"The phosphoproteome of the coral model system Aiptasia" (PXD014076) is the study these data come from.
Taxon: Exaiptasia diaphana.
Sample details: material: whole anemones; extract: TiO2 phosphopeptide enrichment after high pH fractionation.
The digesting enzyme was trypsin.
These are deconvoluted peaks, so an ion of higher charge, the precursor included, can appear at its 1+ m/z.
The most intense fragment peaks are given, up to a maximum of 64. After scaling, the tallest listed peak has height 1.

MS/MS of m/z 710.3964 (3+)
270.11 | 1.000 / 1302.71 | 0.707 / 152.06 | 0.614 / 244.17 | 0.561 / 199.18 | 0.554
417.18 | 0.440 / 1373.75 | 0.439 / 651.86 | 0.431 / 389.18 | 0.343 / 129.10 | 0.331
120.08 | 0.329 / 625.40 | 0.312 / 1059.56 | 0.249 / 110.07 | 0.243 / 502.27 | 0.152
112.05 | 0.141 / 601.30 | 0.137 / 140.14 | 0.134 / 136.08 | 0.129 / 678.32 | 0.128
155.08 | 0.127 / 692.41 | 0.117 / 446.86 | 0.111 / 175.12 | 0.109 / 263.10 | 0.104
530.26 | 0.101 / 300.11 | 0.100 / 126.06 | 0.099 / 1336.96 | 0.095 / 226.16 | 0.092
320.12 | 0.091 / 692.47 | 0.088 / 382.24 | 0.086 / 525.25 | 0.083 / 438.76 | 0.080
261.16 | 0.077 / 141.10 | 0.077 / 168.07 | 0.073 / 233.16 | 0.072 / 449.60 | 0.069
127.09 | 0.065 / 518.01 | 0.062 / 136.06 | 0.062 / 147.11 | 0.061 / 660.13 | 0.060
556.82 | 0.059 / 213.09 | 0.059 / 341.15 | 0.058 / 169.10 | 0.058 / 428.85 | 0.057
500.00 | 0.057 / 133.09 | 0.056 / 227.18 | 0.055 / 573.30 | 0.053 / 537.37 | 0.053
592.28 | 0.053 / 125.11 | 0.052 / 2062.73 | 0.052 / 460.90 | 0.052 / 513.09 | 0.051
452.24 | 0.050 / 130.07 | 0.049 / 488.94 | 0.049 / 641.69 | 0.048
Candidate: LIPGDFLAPVETHNPVGKPK, 0.90
Formula: C99H157N25O27; Calculated mass: 2128.1681 Da; Error: -0.3 ppm; Cleavages seen: 7 of 19; Precursor neutral mass: 2128.167 Da; Stretches of unproven order: P3-L7, P9-T12, H13-N14, P15-K18
Fragment annotation: 147.11 = y(1), 244.17 = y(2), 625.40 = y(6), 438.76 = y(8)^2, 1302.71 = y(12), 651.86 = y(12)^2, 1373.75 = y(13), 227.18 = b(2), 129.10 = y(1)-H2O, 226.16 = y(2)-H2O, 199.18 = a(2), 270.11 = int(PGD), 320.12 = int(GDF), 382.24 = int(PVGK), 417.18 = int(PGDF), 530.26 = int(PGDFL), 601.30 = int(PGDFLA), 678.32 = int(PVETHN), 110.07 = immonium H, 120.08 = immonium F